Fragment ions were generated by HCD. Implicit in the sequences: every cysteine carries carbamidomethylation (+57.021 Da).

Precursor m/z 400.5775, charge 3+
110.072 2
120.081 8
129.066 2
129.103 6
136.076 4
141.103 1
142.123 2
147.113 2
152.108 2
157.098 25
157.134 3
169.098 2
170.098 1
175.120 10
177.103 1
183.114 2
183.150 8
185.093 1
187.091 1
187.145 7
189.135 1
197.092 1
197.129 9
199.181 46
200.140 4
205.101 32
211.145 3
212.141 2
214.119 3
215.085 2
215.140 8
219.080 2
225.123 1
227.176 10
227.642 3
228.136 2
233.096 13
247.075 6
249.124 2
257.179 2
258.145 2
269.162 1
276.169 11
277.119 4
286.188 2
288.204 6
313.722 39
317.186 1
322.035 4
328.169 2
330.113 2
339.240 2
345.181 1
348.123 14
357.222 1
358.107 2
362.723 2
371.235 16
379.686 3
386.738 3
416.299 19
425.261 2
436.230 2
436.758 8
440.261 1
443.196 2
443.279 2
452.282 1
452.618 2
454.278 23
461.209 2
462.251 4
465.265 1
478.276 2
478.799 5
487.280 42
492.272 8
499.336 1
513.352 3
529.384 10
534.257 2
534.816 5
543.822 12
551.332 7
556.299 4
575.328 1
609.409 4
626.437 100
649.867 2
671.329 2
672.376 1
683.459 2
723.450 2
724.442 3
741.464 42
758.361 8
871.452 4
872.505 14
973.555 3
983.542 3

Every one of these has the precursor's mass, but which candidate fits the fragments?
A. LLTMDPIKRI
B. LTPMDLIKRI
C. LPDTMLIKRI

LLTMDPIKRI, labeled A.

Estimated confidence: 99%
Annotation: int(PI-CO) at 183.150 | int(LT-CO) at 187.145 | int(LT-H2O) at 197.129 | a2 at 199.181 | y3-NH3++ at 200.140 | int(TM-CO) at 205.101 | int(PI) at 211.145 | int(TM-H2O) at 215.085 | int(LT) at 215.140 | int(MD-CO) at 219.080 | b2 at 227.176 | int(TM) at 233.096 | int(MD) at 247.075 | y2 at 288.204 | y5++ at 313.722 | int(TMD-H2O) at 330.113 | int(PIK) at 339.240 | int(TMD) at 348.123 | y6-NH3++ at 362.723 | y6++ at 371.235 | y3 at 416.299 | y7++ at 436.758 | int(LTMD) at 461.209 | y8-H2O++ at 478.276 | y8++ at 487.280 | y4 at 529.384 | b9++ at 534.816 | y9++ at 543.822 | y5-NH3 at 609.409 | y5 at 626.437 | y6-H2O at 723.450 | y6-NH3 at 724.442 | y6 at 741.464 | y7 at 872.505 | y8 at 973.555